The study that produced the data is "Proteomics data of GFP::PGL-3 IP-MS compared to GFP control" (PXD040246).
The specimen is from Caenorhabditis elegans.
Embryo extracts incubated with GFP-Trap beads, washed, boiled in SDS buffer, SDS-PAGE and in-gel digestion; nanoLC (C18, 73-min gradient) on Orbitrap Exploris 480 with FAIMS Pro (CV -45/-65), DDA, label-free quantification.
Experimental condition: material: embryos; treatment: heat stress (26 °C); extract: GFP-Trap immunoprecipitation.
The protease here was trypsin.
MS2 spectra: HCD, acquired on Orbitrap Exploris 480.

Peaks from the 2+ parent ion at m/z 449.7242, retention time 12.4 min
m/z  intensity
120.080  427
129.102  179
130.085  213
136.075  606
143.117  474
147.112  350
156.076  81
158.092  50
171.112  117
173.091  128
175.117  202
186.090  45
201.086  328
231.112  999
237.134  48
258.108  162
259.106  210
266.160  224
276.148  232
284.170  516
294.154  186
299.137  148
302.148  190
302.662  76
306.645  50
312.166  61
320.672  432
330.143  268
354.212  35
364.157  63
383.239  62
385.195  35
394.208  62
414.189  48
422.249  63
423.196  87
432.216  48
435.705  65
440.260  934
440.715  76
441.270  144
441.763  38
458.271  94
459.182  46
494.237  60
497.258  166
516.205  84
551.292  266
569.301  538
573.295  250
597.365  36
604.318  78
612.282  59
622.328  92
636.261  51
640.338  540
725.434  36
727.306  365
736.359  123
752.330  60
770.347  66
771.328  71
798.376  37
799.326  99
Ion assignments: imm(F) 120.080; y1-H2O 129.102; y1-NH3 130.085; y1 147.112; AE-CO internal 173.091; AE internal 201.086; a2 231.112; VH internal 237.134; AEG internal 258.108; b2 259.106; y2-H2O 266.160; y5-H2O²⁺ 276.148; y2 284.170; GVH internal 294.154; a3 302.148; y6²⁺ 320.672; b3 330.143; y3 383.239; y7²⁺ 394.208; y4-H2O 422.249; EGVH internal 423.196; y4 440.260; prec-H2O²⁺ 440.715; b4 459.182; b5 516.205; y5-H2O 551.292; y5 569.301; y6-H2O 622.328; y6 640.338; b7 752.330
Peptide call: [Glu->pyro-Glu]-EFAEGVHK
Confidence: good
Modified residues: cyclisation to pyroglutamate on the N-terminus; Molecular formula: C41H59N11O12; Calculated mass: 897.4345 Da; Cleavages seen: 7 of 7; From protein: Bifunctional glyoxylate cycle protein (icl-1, Q10663)